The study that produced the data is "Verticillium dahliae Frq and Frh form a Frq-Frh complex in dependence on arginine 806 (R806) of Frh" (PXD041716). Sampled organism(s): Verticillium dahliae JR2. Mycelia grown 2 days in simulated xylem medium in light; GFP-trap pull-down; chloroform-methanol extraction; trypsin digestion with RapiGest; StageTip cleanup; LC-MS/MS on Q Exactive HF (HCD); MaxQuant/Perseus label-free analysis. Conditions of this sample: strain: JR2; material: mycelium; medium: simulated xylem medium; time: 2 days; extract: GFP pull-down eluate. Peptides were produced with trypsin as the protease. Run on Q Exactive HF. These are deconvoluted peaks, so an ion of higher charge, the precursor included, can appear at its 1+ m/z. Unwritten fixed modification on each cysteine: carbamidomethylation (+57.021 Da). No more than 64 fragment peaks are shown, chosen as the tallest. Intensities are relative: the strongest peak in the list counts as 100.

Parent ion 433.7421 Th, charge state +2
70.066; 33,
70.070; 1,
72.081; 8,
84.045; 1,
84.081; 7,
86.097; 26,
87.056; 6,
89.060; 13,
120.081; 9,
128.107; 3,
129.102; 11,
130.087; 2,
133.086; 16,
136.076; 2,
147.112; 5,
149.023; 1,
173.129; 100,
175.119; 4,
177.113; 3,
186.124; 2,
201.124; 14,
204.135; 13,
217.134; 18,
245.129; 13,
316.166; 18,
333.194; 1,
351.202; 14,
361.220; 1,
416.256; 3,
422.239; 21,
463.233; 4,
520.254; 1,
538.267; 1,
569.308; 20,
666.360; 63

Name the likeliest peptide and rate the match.
SLPFAFGK (confident)

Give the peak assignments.
imm. P = 70.066, imm. K-NH3 = 84.081, imm. L/I = 86.097, imm. F = 120.081, y1-H2O = 129.102, y1-NH3 = 130.087, y1 = 147.112, a2 = 173.129, y2-H2O = 186.124, b2 = 201.124, y2 = 204.135, int PF-CO = 217.134, int PF = 245.129, int PFA = 316.166, y3-H2O = 333.194, y3 = 351.202, y4 = 422.239, int PFAF = 463.233, int PFAFG = 520.254, y5 = 569.308, y6 = 666.360

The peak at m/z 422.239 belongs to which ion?
The ion observed at m/z 422.239 is y4. It represents the last 4 residues (AFGK), charge 1+.